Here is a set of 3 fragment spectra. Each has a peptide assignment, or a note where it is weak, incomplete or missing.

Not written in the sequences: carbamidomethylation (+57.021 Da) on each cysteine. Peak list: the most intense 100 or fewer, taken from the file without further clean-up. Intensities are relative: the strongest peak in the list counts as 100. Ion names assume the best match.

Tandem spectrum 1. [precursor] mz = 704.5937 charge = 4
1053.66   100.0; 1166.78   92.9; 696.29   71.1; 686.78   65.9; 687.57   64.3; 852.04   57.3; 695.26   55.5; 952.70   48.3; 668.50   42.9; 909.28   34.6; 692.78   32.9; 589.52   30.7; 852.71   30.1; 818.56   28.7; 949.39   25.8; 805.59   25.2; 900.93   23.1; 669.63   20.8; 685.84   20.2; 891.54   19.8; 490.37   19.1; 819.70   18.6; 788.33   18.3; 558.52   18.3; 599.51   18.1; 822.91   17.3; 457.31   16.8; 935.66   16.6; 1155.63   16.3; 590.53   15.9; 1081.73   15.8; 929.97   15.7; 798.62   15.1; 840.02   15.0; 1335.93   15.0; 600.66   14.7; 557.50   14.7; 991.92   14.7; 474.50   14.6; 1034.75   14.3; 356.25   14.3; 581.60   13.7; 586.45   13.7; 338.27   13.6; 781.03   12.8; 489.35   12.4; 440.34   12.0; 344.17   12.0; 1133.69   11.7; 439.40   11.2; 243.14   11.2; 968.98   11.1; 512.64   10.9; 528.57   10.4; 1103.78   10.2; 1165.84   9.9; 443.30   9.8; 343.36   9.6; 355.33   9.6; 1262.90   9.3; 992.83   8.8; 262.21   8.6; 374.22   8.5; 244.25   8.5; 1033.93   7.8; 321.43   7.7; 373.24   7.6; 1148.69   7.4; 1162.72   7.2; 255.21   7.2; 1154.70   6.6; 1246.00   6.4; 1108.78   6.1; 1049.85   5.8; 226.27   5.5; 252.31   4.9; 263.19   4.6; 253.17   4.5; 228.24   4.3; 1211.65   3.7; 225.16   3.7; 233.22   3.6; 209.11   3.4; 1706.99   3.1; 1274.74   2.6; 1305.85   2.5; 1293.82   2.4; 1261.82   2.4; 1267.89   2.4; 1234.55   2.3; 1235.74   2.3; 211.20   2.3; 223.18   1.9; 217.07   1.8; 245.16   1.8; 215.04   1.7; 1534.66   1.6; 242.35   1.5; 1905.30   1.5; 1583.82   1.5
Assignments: nothing assigned
Possible sequences: no reliable match

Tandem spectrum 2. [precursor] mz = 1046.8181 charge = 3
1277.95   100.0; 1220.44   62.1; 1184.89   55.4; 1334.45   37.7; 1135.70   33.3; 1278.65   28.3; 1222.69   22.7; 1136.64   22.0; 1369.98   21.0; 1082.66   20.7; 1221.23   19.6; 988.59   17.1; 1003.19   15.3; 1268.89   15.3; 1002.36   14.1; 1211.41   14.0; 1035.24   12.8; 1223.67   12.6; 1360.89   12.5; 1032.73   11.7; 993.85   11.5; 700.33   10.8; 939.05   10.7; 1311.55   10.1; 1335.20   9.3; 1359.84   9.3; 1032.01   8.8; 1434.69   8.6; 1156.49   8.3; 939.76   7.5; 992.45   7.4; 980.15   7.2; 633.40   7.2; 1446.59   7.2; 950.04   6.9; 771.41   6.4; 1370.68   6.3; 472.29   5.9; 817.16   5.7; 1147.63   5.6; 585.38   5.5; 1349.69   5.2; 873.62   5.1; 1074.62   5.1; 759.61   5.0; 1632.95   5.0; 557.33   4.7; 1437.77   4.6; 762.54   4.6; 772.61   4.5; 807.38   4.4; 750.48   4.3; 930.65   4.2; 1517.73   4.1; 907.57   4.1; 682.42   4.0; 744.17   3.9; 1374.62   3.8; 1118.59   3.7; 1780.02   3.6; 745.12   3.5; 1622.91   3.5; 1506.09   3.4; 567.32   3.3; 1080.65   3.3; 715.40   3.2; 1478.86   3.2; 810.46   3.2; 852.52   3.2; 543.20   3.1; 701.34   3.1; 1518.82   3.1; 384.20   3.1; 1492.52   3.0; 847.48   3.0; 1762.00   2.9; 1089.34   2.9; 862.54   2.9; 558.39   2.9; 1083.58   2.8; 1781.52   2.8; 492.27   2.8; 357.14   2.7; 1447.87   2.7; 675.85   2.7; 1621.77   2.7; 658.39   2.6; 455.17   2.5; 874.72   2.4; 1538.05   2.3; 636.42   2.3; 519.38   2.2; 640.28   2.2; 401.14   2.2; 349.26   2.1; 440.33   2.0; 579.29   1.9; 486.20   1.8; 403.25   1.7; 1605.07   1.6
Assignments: nothing assigned
Possible sequences: unknown

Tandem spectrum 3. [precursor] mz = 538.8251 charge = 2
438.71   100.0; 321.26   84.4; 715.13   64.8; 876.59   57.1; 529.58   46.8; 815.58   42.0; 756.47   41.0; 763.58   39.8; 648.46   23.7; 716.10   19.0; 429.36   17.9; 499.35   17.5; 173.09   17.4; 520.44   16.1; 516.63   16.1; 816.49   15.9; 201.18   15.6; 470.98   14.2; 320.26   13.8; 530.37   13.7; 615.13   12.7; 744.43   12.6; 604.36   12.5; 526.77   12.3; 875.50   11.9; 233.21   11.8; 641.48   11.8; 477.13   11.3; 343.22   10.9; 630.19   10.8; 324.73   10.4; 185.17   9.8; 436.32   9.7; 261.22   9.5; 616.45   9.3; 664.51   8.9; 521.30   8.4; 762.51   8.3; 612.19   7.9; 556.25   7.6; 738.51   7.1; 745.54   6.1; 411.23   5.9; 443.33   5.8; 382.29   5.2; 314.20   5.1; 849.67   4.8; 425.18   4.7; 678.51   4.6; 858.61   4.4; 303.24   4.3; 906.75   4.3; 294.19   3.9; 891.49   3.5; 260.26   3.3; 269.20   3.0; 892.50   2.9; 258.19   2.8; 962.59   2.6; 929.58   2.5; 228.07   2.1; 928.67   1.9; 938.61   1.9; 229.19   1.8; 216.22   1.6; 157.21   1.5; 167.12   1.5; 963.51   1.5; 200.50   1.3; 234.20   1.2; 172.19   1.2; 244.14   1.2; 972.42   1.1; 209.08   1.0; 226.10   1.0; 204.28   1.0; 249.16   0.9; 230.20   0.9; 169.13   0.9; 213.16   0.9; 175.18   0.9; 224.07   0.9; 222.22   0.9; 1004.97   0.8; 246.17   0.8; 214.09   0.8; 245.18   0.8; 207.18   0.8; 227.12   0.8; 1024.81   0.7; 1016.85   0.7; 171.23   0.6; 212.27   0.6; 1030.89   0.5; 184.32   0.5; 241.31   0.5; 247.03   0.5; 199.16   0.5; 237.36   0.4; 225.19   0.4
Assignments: nothing assigned
Possible sequences: no reliable match

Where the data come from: The analysed material came from Staphylococcus aureus subsp. aureus str. Newman. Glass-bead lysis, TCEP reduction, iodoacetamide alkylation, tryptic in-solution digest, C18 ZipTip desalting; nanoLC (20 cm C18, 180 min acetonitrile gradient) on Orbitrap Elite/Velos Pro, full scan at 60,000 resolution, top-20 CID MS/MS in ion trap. Digestion was done with trypsin. Fragment tolerance: 0.5 m/z.